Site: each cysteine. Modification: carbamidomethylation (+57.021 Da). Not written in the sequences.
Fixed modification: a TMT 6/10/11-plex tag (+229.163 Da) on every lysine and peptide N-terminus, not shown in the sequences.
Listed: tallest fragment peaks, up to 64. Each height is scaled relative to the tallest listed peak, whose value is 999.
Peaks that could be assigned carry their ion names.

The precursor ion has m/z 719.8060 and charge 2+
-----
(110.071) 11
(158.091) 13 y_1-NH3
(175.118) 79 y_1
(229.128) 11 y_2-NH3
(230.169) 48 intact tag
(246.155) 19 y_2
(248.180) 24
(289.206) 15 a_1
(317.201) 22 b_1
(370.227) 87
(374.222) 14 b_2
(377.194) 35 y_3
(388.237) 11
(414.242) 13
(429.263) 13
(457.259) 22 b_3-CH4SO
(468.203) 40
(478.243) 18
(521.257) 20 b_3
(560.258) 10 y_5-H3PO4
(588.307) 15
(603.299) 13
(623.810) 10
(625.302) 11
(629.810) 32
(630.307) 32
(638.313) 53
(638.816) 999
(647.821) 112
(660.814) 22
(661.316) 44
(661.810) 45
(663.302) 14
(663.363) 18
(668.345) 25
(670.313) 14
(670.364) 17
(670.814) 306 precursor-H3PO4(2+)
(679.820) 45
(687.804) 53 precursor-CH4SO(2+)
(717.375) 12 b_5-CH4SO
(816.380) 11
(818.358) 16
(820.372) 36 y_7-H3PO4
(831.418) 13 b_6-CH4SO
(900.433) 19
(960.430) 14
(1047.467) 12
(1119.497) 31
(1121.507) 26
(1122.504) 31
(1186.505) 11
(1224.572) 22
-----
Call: SGM[+15.9949]PYNS[+79.9663]MAR
Probability: 98%
Formula: C53[13C]4H93N15[15N]O21PS2
Mass error: -0.7 ppm
Cleavages seen: 6 of 9
Source protein: Junction plakoglobin a (jupa, Q9PVF7)
Position in protein: 715-724
Species: Danio rerio

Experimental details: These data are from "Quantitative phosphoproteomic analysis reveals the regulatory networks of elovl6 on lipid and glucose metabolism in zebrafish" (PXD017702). Source species: Danio rerio. enzyme=trypsin. Tandem mass spectra were obtained on Q Exactive Plus by means of HCD fragmentation.